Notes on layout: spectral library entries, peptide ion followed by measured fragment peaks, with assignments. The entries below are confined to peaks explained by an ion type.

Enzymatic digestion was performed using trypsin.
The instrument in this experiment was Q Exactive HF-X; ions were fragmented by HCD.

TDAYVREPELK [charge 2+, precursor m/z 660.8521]
102.0568 5 imm(E)
129.1040 68 y1-H2O+
130.0881 39 y1-NH3+
136.0774 16 imm(Y)
147.1148 81 y1+
189.0894 16 a2+
217.0848 57 b2+
227.1055 6 EP internal
242.1896 12 y2-H2O+
260.2002 100 y2+
288.1226 39 b3+
340.1932 5 PEL internal
423.1907 7 a4+
451.1878 9 b4+
486.2988 32 y4+
517.2967 9 y8++
531.2556 5 b9++
552.8130 82 y9++
610.3260 11 y10++
615.3398 5 y5+
651.8492 10 precursor-H2O++
706.3598 8 b6+
771.4458 17 y6+
807.4147 9 a7+
835.4039 29 b7+
870.5157 24 y7+
1061.5028 100 b9+
1104.6202 19 y9+
1146.5911 9 a10+
1174.5898 31 b10+
Conf.: 99%

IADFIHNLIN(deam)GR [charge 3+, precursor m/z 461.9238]
110.0730 53 imm(H)
120.0825 76 imm(F)
157.1357 61 a2+
175.1212 10 y1+
185.1308 28 b2+
232.1435 100 y2+
235.1094 13 DF-CO internal
251.1538 8 IH internal
252.1120 12 HN internal
263.1065 15 DF internal
300.1604 6 b3+
330.1473 7 y3-NH3+
334.1436 27 ADF internal
347.1718 54 y3+
365.2004 6 IHN internal
376.1915 4 DFI internal
398.2260 4 FIH internal
404.2152 6 y7-NH3++
412.7275 79 y7++
460.2575 28 y4+
469.2728 16 y8++
478.2840 6 IHNL internal
513.2552 9 DFIH internal
542.8066 19 y9++
573.3427 23 y5+
600.3198 39 y10++
635.8392 56 y11++
670.3638 7 y6-NH3+
687.3872 63 y6+
807.4283 6 y7-NH3+
811.4230 11 b7+
824.4474 57 y7+
924.5085 6 b8+
937.5247 7 y8+
Conf.: 99%

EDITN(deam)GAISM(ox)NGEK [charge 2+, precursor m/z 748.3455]
102.0569 4 a1+
129.1041 10 y1-H2O+
147.1149 8 y1+
187.1464 9 IT-CO internal
215.1419 19 IT internal
217.0861 9 a2+
227.0691 19 b2-H2O+
244.0961 8 N(deam)GA internal
245.0801 100 b2+
274.1076 5 TN(deam)G internal
330.1708 11 a3+
333.1805 6 y3+
340.1546 16 b3-H2O+
345.1444 9 TN(deam)GA internal
358.1652 27 b3+
441.2031 37 b4-H2O+
447.2282 9 y4+
459.2130 16 b4+
519.2407 8 y10++
569.7640 26 y11++
594.2621 7 y5+
617.2974 21 y12-H2O++
626.3049 4 y12++
681.2960 68 y6+
684.2960 7 b7-H2O+
702.3066 5 b7+
730.3819 19 y7-CH4SO+
794.3802 37 y7+
801.4178 5 y8-CH4SO+
858.4388 8 y9-CH4SO+
865.4211 21 y8+
922.4470 21 y9+
973.4739 25 y10-CH4SO+
1019.4620 6 y10-H2O+
1020.4537 6 y10-NH3+
1037.4714 82 y10+
1074.5267 21 y11-CH4SO+
1120.5013 8 y11-H2O+
1138.5181 60 y11+
Conf.: 99%